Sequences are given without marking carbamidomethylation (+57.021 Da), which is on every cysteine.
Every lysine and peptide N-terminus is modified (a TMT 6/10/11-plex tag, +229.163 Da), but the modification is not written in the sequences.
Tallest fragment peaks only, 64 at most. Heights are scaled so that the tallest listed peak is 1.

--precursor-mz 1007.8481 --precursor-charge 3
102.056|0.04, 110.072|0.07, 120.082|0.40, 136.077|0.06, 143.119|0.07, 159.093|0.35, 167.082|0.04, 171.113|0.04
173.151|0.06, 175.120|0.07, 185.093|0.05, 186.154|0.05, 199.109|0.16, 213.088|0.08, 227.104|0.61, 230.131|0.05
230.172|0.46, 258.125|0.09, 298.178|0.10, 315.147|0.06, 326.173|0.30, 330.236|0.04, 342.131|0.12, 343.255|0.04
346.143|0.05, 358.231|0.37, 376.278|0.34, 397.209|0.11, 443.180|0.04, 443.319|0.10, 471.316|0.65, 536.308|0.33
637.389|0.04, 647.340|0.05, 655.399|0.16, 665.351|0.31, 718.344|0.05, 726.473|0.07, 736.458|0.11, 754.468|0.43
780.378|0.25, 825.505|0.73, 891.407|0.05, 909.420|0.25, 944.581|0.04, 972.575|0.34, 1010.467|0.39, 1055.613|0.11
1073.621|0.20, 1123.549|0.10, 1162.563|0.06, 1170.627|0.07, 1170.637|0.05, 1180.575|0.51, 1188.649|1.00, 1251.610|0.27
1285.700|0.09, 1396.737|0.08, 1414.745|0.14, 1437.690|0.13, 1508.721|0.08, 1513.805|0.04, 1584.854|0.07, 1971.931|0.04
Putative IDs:
* QIPSVAFTDPEVAWAGLTEDECK (confidence 99%)
Modified residues: only the fixed ones; Molecular formula: C129[13C]8H211N29[15N]2O43S; Calculated mass: 3020.5207 Da; Error: +0.6 ppm; Share of listed intensity explained: 95%; Cleavages seen: 21 of 22; Residues the ladder does not order: P3-S4
Ion assignments:
- 102.056: Imm-E
- 120.082: Imm-F
- 143.119: internal VA-CO
- 159.093: Imm-W
- 167.082: internal PS-H2O
- 171.113: internal VA
- 185.093: internal PS
- 199.109: internal PE-CO
- 213.088: internal DP
- 227.104: internal PE
- 230.131: internal AW-CO
- 230.172: cleaved tag
- 258.125: internal AW
- 298.178: internal IPS
- 315.147: internal WAG
- 326.173: internal PEV
- 330.236: a1
- 342.131: internal DPE
- 358.231: b1
- 376.278: y1
- 397.209: internal PEVA
- 443.180: internal TDPE
- 443.319: a2
- 471.316: b2
- 536.308: y2
- 637.389: b4-H2O
- 647.340: y3-H2O
- 655.399: b4
- 665.351: y3
- 726.473: a5
- 736.458: b5-H2O
- 754.468: b5
- 780.378: y4
- 825.505: b6
- 891.407: y5-H2O
- 909.420: y5
- 944.581: a7
- 972.575: b7
- 1010.467: y6
- 1055.613: b8-H2O
- 1073.621: b8
- 1123.549: y7
- 1162.563: y8-H2O
- 1170.637: b9-H2O
- 1180.575: y8
- 1188.649: b9
- 1251.610: y9
- 1285.700: b10
- 1396.737: b11-H2O
- 1414.745: b11
- 1437.690: y10
- 1508.721: y11
- 1513.805: b12
- 1584.854: b13

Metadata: organism=Cupriavidus necator H16. Sample details: strain: H16; material: cells. Digestion: trypsin. Source instrument: Q Exactive. Where isotope peaks gave a fragment's charge, it was converted to its singly charged m/z.